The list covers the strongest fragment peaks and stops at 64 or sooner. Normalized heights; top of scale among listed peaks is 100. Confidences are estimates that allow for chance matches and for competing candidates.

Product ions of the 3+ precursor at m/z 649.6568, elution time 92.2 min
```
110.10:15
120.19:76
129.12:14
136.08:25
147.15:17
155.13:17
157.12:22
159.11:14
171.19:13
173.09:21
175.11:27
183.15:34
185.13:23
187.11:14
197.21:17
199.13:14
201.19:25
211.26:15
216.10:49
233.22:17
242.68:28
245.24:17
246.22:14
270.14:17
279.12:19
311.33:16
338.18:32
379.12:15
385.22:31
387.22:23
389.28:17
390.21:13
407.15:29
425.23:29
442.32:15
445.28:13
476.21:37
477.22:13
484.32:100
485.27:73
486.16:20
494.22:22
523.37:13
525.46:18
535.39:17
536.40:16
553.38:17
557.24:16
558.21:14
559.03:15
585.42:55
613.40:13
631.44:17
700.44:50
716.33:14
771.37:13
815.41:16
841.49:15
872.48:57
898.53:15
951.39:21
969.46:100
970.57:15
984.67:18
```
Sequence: ELLS(-h2o)QYDFPGDDTPIVR [35%] / E(-h2o)LLSQYDFPGDDTPIVR [35%] / ELLSQYD(-h2o)FPGDDTPIVR [10%]
The fragments leave the site open.
Neutral mass: 1945.949 Da
What each peak is under the best match: y1 = 175.11; y3 = 387.22; y4 = 484.32; y4++ = 242.68; y5 = 585.42; y6 = 700.44; y7 = 815.41; y8 = 872.48; y9 = 969.46; y10++ = 559.03; b4 = 425.23; b5 = 553.38; b6 = 716.33; y1-H2O = 157.12; b3-H2O = 338.18; Imm-F = 120.19; Imm-Y = 136.08; y9 isotope = 970.57

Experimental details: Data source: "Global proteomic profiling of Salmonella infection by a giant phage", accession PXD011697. Species of origin: Salmonella phage SPN3US. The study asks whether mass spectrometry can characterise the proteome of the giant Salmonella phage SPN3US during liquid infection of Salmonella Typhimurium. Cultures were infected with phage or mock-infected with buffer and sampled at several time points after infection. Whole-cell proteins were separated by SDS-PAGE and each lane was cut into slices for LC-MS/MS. Sample details: material: cells; medium: M9CA medium with glucose. The proteins underwent trypsin digestion. Tandem mass spectra were obtained on Orbitrap Fusion Lumos. Expect fragment mass errors of up to 0.5 m/z.